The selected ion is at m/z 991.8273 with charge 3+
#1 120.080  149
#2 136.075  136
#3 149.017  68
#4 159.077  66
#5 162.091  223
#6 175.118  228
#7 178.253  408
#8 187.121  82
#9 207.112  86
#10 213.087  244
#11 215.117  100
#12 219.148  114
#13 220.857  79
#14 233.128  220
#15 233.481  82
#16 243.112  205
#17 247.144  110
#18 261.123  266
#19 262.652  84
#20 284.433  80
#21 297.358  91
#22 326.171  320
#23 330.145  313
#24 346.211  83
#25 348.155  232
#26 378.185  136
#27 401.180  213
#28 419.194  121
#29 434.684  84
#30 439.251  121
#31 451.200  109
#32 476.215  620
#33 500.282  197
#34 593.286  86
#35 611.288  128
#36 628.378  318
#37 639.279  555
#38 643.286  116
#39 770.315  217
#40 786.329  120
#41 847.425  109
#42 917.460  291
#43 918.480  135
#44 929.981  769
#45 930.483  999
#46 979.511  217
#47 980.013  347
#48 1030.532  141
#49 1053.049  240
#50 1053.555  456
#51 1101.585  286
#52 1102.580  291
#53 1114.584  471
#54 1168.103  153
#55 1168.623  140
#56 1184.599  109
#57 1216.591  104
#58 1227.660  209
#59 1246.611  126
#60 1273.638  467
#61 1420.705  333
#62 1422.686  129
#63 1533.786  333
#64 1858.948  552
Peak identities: y1 +R (175.12), y4 +PID (500.28), y5 +K (628.38), y8 +SSD (917.46), y10 +AI (1101.59), y12 +GD (1273.64), y13 +F (1420.71), y14 +L (1533.79), y17 +PDI (1858.95), y17 2+ (929.98), y18 2+ +V (979.51), y19 2+ +F (1053.05), y20 2+ +V (1102.58), y21 2+ +M (1168.10), b2 +[Acetyl]-FA (261.12), b3 +S (348.16), b4 +A (419.19), b5 +G (476.22), b6 +Y (639.28), b7 +M (770.32), b2-H2O (243.11), b3-H2O (330.15), b4-H2O (401.18), b13-H2O (1422.69), a1 (162.09), a2 (233.13), int(AS) (159.08), int(PD) (213.09), int(VF-CO) (219.15), int(VF) (247.14), int(PDI) (326.17), int(VFV) (346.21), int(MVF) (378.19), int(GYMV) (451.20), F immonium (120.08), Y immonium (136.08), y17 2+ 13C (930.48), y18 2+ 13C (980.01), y19 2+ 13C (1053.56)
Candidates: {"[Acetyl]-FASAGYMVFVPDILFGDAISSDKPIDR": 0.90}
Mods: acetylation on the N-terminus; Formula: C137H205N31O41S; Calculated mass: 2972.4630 Da; Explained intensity: 77%; Bonds covered: 17 of 26; Neutral mass: 2972.460 Da; Residues whose order the peaks leave open: F1-A2, P11-I13, G16-D17, A18-I19, S20-D22, P24-D26

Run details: The sample: organism: Saccharomyces cerevisiae. Proteins were cut into peptides with trypsin. Tandem mass spectra were obtained by HCD.